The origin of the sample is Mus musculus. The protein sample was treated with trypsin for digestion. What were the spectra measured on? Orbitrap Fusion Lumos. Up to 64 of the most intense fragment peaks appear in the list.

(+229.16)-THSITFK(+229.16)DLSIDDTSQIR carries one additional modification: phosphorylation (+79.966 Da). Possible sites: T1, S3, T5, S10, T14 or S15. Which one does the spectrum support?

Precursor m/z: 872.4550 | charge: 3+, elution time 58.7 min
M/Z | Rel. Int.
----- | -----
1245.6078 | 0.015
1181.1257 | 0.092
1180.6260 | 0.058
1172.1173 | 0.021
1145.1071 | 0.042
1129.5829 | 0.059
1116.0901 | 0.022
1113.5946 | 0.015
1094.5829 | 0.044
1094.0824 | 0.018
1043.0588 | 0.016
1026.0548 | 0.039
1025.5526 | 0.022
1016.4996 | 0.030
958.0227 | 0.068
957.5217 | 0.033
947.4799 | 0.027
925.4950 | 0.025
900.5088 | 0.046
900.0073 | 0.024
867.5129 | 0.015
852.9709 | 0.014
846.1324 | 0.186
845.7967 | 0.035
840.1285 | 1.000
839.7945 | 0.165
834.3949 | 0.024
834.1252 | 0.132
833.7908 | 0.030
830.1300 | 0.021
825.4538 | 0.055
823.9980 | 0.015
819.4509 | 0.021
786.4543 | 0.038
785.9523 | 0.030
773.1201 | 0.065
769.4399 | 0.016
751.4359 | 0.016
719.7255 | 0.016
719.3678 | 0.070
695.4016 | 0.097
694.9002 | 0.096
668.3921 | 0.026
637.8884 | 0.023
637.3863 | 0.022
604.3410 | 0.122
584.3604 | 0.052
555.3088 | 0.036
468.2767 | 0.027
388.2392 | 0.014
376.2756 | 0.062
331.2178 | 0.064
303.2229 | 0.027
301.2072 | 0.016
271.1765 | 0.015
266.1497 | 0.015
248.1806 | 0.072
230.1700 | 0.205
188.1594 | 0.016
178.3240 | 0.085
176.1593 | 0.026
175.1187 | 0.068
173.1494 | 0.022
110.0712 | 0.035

Modification at S10 explains y5 at 604.3410, y6 at 719.3678 and y8 at 947.4799; modification at T14 does not. Evidence: b7++ at 637.3863, b8++ at 694.9002 and b5 at 769.4399. Fits S10. Does not fit T5. Agreement with y5 at 604.3410, y6 at 719.3678 and y8 at 947.4799 is found for S10 but not for S15. The modified site is S10, giving (+229.16)-THSITFK(+229.16)DLS(+79.97)IDDTSQIR.

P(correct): 99%
Identified fragments: 230.1700 tag ion, 839.7945 precursor-H3PO4+++, 604.3410 y5, 695.4016 b8++ iso1, 694.9002 b8++, 719.3678 y6, 175.1187 y1, 958.0227 b13-H3PO4++ iso1, 331.2178 b1, 1129.5829 y10-H3PO4, 900.5088 b12-H3PO4++ iso1, 1094.5829 y17-H3PO4++ iso1, 1026.0548 y16-H3PO4++ iso1, 786.4543 b10-H3PO4++ iso1, 555.3088 b3, 110.0712 immonium H, 957.5217 b13-H3PO4++, 785.9523 b10-H3PO4++, 1016.4996 y9-H3PO4, 947.4799 y8, 468.2767 b2, 303.2229 a1, 668.3921 b4, 925.4950 y14-H3PO4++, 834.3949 y7, 900.0073 b12-H3PO4++, 637.8884 b7++ iso1, 1025.5526 y16-H3PO4++, 637.3863 b7++, 1094.0824 y17-H3PO4++, 769.4399 b5, 751.4359 b9++, 271.1765 y2-NH3